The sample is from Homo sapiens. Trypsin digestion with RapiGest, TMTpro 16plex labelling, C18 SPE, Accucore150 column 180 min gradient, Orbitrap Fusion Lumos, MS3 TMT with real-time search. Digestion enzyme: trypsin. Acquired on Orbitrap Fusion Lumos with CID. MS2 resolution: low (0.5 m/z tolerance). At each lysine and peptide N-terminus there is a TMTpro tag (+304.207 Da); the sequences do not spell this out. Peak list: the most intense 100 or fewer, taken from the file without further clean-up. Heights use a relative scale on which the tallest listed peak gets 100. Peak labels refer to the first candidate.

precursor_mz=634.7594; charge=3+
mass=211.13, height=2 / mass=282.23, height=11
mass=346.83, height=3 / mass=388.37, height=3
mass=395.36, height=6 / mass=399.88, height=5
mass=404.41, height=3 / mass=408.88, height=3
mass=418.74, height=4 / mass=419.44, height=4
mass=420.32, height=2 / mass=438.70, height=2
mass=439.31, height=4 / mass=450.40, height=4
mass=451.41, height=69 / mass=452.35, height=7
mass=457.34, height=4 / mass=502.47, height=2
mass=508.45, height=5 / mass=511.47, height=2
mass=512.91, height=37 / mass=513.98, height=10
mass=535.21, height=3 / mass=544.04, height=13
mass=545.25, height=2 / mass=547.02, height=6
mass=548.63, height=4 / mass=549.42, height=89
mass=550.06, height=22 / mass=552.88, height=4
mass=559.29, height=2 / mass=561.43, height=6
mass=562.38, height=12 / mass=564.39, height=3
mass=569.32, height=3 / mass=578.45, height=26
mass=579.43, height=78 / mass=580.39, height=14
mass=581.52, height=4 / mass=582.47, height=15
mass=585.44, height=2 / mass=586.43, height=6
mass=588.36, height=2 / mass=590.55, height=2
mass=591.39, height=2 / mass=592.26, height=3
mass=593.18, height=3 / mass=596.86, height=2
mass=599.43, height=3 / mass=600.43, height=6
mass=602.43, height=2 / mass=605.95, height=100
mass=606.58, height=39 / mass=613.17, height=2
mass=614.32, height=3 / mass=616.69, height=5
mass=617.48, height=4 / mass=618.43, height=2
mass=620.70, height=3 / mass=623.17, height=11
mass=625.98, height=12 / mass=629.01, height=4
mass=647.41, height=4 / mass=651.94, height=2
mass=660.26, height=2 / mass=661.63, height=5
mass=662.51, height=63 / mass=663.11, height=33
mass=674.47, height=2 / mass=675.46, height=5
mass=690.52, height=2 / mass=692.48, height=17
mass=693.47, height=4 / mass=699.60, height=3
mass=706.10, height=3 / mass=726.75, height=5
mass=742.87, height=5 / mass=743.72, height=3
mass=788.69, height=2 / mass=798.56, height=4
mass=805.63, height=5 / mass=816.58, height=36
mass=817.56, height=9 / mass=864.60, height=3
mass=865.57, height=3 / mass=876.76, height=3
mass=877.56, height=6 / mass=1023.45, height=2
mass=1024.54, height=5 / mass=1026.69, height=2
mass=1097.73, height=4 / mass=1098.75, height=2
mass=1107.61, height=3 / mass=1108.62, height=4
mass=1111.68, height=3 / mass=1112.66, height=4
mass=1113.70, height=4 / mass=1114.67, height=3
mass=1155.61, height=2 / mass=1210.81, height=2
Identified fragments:
m/z 451.41: y1
m/z 579.43: y2
m/z 692.48: y3
m/z 805.63: y4
m/z 876.76: y5
m/z 544.04: y7 2+
m/z 404.41: b1
m/z 816.58: b5
m/z 1026.69: b7
m/z 1097.73: b8
m/z 549.42: b8 2+
m/z 1210.81: b9
m/z 605.95: b9 2+
m/z 662.51: b10 2+
m/z 562.38: y2-NH3
m/z 452.35: y1 M+1
m/z 580.39: y2 M+1
m/z 817.56: b5 M+1
m/z 1098.75: b8 M+1
Matches:
* VLVTVPLALLQK | 99%
Elemental formula: C78[13C]14H162N16[15N]4O21
Mass error: -0.6 ppm
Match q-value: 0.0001
Protein match: Lysine-specific histone demethylase 2 (KDM1B, Q8NB78)
Protein positions: 623-634